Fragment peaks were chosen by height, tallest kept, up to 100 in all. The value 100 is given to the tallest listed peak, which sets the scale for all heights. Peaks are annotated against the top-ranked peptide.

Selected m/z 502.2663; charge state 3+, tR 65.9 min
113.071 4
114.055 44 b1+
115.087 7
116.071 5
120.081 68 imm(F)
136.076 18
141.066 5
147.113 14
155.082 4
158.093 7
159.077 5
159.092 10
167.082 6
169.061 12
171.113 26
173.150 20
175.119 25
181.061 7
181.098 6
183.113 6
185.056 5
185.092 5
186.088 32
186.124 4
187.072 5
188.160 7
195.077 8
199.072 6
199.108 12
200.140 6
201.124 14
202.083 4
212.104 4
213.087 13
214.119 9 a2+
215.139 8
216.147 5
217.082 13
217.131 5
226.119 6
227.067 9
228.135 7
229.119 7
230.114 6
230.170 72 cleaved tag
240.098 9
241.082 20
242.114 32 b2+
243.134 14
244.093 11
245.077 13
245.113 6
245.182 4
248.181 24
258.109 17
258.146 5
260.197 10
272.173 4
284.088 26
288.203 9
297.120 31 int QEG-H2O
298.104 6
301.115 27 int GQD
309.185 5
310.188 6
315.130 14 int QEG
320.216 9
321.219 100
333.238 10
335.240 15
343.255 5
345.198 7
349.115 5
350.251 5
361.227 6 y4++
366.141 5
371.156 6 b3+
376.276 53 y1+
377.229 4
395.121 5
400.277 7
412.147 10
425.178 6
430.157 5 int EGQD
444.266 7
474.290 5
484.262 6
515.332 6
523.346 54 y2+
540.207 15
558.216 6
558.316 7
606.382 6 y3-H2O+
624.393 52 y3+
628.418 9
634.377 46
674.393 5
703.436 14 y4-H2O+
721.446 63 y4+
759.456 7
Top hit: (+42.01)-AQEGQDIPTFK(+229.16)
Match probability: 99%
PTMs: acetylation on the N-terminus and a TMT 6/10/11-plex tag on K11; Theoretical neutral mass: 1503.7772 Da; Error: -0.1 ppm; Protein match: GTP-binding nuclear protein Ran (Ran, Q9VZ23); Species: Drosophila melanogaster; Observed mass: 1503.777 Da; Residues the ladder does not order: G4-I7

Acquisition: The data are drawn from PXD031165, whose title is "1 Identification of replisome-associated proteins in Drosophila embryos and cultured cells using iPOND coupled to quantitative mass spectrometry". The specimen is from Drosophila melanogaster. Experimental condition: extract: iPOND streptavidin pull-down of EdU-labelled nascent chromatin; multiplexed conditions: EdU pulse and thymidine chase replicates. Digestion enzyme: trypsin. Note that fragmentation was by HCD.